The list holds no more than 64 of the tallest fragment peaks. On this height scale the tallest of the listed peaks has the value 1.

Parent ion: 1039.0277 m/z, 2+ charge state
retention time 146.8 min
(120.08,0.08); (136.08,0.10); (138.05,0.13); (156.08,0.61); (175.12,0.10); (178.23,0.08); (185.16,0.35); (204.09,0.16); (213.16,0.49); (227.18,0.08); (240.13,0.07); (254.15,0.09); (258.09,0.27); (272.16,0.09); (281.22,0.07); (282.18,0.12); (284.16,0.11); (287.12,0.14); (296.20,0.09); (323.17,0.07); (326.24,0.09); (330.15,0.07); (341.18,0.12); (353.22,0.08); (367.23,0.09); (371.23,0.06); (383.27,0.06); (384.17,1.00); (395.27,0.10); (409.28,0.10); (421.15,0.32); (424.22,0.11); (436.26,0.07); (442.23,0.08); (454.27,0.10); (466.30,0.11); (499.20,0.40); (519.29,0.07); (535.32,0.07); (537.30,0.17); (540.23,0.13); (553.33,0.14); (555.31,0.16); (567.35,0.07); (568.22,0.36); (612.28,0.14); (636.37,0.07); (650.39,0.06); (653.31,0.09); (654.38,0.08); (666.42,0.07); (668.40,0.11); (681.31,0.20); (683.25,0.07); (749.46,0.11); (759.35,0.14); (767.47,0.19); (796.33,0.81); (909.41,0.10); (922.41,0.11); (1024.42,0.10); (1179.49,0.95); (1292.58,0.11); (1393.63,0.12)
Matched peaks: y3 384.17, y9 1179.49, int PC(+57.02)YFID 796.33, y1 156.08, b2 213.16, y4 499.20, int PC(+57.02)YF 568.22, a2 185.16, int PC(+57.02)Y 421.15, int PC(+57.02) 258.09, int PC(+57.02)YFI 681.31, b8-18 767.47, y5 612.28, y6 759.35, y2 287.12, b6-18 553.33, y11 1393.63, y7 922.41, y10 1292.58, b5-18 466.30, imm Y 136.08, int LGT-18 254.15, int LGT 272.16, b3 326.24, imm F 120.08, int LL 227.18, b7-18 666.42, b4 383.27
Ranked matches:
- VLLGTSLTIPC(+57.02)YFIDPMH 99%
Chemical formula: C96H149N21O26S2; Backbone bonds with an ion: 13 of 17; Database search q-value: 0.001; Protein's organism: Homo sapiens; Residues the ladder does not order: V1-L2, T5-L7, P10-C11

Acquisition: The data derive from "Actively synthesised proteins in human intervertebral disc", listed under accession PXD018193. The sample analysed here came from Homo sapiens. Experimental condition: material: annulus fibrosus; treatment: ex vivo explant culture with heavy arginine and lysine in hypoxia (1% oxygen); time: 7 days; medium: arginine- and lysine-free alpha-MEM with 10% dialysed FBS, Arg6 and Lys4. Digestion protease: trypsin. The instrument in this experiment was Orbitrap Fusion Lumos; ions were fragmented by HCD.